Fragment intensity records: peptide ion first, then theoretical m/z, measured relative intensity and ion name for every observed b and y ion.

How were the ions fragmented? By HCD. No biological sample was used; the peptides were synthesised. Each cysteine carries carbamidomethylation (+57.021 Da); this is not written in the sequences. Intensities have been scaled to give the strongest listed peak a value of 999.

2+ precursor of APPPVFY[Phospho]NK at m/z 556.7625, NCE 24
<pre>
147.1128|10 [y1]
169.0972|400 [b2]
266.1499|80 [b3]
424.1911|40 [y6²⁺]
472.7175|909 [y7²⁺]
504.1854|10 [y3]
521.2439|559 [y8²⁺]
651.2538|20 [y4]
750.3222|10 [y5]
847.3750|230 [y6]
944.4277|999 [y7]
</pre>

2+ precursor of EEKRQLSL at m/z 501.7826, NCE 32
<pre>
132.1019|420 [y1]
219.1339|999 [y2]
259.0925|60 [b2]
336.1772|40 [b5²⁺]
372.7400|579 [y6²⁺]
392.7192|170 [b6²⁺]
436.2352|969 [b7²⁺]
437.2613|380 [y7²⁺]
543.2885|130 [b4]
616.3777|529 [y5]
671.3471|170 [b5]
744.4727|639 [y6]
784.4312|350 [b6]
871.4632|250 [b7]
873.5153|130 [y7]
</pre>

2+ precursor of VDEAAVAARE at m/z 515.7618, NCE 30
<pre>
148.0604|10 [y1]
215.1026|719 [b2]
273.1557|10 [y5²⁺]
304.1616|70 [y2]
344.1452|380 [b3]
375.1987|230 [y3]
415.1823|170 [b4]
446.2358|939 [y4]
486.2195|190 [b5]
545.3042|869 [y5]
585.2878|40 [b6]
616.3413|999 [y6]
687.3784|669 [y7]
816.4210|509 [y8]
931.4479|430 [y9]
</pre>

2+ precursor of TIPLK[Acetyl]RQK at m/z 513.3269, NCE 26
<pre>
215.1390|80 [b2]
406.2610|999 [y6²⁺]
462.8031|10 [y7²⁺]
601.3780|10 [y4]
714.4621|10 [y5]
811.5148|340 [y6]
</pre>

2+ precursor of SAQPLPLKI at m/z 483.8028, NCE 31
<pre>
132.1019|40 [y1]
159.0764|370 [b2]
235.6705|20 [y4²⁺]
260.1969|350 [y2]
287.1350|150 [b3]
340.7389|40 [y6²⁺]
373.2809|40 [y3]
384.1878|30 [b4]
470.3337|999 [y4]
497.2718|30 [b5]
583.4178|90 [y5]
680.4705|689 [y6]
707.4086|10 [b7]
808.5291|10 [y7]
</pre>

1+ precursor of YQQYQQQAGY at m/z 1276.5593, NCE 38
<pre>
182.0812|50 [y1]
292.1292|999 [b2]
420.1878|669 [b3]
583.2511|90 [b4]
711.3097|20 [b5]
</pre>

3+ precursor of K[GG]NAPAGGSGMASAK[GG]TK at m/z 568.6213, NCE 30
<pre>
147.1128|30 [y1]
248.1605|80 [y2]
263.1426|10 [b4²⁺]
324.6874|20 [y5²⁺]
327.1719|20 [b6²⁺]
355.6826|60 [b7²⁺]
357.1881|30 [b2]
360.2060|70 [y6²⁺]
399.1987|80 [b8²⁺]
425.7262|60 [y7²⁺]
427.7094|130 [b9²⁺]
428.2252|190 [b3]
454.2369|60 [y8²⁺]
490.2984|150 [y3]
493.2296|90 [b10²⁺]
497.7529|30 [y9²⁺]
525.2780|30 [b4]
528.7482|60 [b11²⁺]
554.7744|30 [y11²⁺]
561.3355|280 [y4]
572.2642|20 [b12²⁺]
596.3151|100 [b5]
638.8193|140 [y13²⁺]
648.3675|899 [y5]
653.3365|60 [b6]
674.3379|70 [y14²⁺]
710.3580|160 [b7]
719.4046|999 [y6]
779.3755|30 [b15²⁺]
797.3900|80 [b8]
850.4451|170 [y7]
854.4115|569 [b9]
907.4666|200 [y8]
985.4520|120 [b10]
994.4986|30 [y9]
1056.4891|20 [b11]
</pre>

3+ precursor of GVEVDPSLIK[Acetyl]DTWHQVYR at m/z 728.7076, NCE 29
<pre>
157.0972|400 [b2]
175.1190|70 [y1]
286.1397|330 [b3]
338.1823|50 [y2]
385.2082|50 [b4]
437.2507|60 [y3]
495.2512|10 [y7²⁺]
500.2351|20 [b5]
565.3093|90 [y4]
637.8174|130 [y9²⁺]
694.3595|160 [y10²⁺]
702.3682|140 [y5]
750.9016|90 [y11²⁺]
794.4175|100 [y12²⁺]
842.9439|999 [y13²⁺]
888.4475|70 [y6]
900.4574|350 [y14²⁺]
949.9916|160 [y15²⁺]
989.4952|110 [y7]
1005.5020|40 [b17²⁺]
1014.5129|130 [y16²⁺]
1104.5221|100 [y8]
1274.6277|210 [y9]
1387.7117|90 [y10]
</pre>

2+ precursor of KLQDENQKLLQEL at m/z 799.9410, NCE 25
<pre>
370.2449|111 [b3]
389.2031|333 [y3]
485.2718|222 [b4]
502.2871|222 [y4]
549.3011|111 [b9²⁺]
605.8431|222 [b10²⁺]
669.8724|666 [b11²⁺]
734.3937|999 [b12²⁺]
856.4159|222 [b7]
984.5109|222 [b8]
1097.5950|333 [b9]
1114.6102|111 [y9]
1210.6790|444 [b10]
</pre>

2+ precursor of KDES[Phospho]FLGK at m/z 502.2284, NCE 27
<pre>
147.1128|740 [y1]
204.1343|999 [y2]
244.1292|155 [b2]
317.2183|224 [y3]
373.1718|86 [b3]
464.2867|224 [y4]
631.2851|86 [y5]
800.3226|155 [b6]
875.3546|637 [y7]
</pre>

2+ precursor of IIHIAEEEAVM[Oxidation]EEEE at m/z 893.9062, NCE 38
<pre>
148.0604|160 [y1]
364.2343|999 [b3]
403.7240|20 [b7²⁺]
468.2453|40 [b8²⁺]
477.3184|280 [b4]
503.7638|60 [b9²⁺]
548.3555|190 [b5]
677.3981|180 [b6]
806.4407|180 [b7]
935.4833|350 [b8]
1006.5204|400 [b9]
1105.5887|100 [b10]
1252.6241|10 [b11]
</pre>